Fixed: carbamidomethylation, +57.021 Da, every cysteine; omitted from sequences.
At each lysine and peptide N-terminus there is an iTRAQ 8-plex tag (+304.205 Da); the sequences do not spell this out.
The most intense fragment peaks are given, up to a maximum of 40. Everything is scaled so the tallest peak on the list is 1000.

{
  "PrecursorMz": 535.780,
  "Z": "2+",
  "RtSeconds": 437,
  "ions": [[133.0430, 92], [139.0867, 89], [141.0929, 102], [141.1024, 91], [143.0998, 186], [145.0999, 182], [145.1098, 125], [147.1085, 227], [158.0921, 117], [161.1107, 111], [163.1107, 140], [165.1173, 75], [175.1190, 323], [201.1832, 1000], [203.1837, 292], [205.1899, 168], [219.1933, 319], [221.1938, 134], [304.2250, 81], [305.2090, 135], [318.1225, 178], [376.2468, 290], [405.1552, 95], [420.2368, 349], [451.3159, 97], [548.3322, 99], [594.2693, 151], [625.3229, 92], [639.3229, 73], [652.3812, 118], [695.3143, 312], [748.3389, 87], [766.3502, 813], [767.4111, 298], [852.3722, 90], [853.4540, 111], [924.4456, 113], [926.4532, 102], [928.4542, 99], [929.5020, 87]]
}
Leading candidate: ATATSCR (fairly high, 95%)
Mods: only the fixed ones | Elemental formula: C35[13C]7H75N14[15N]O15S | Bond coverage: 4 of 6 | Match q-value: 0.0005 | From protein: Basement membrane-specific heparan sulfate proteoglycan core protein (HSPG2, P98160) | Position in protein: 806-812 | Measured neutral mass: 1069.545 Da
What each peak is:
imm(C(cam)) 133.0430
y1-NH3 158.0921
y1 175.1190
y2-NH3 318.1225
b1 376.2468
y3-NH3 405.1552
b3 548.3322
y5 594.2693
y6 695.3143

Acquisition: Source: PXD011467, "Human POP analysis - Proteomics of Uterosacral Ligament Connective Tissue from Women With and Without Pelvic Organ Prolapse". Taxon: Homo sapiens. The sample: material: uterosacral ligament connective tissue. Digest: trypsin. Acquisition instrument: Q Exactive.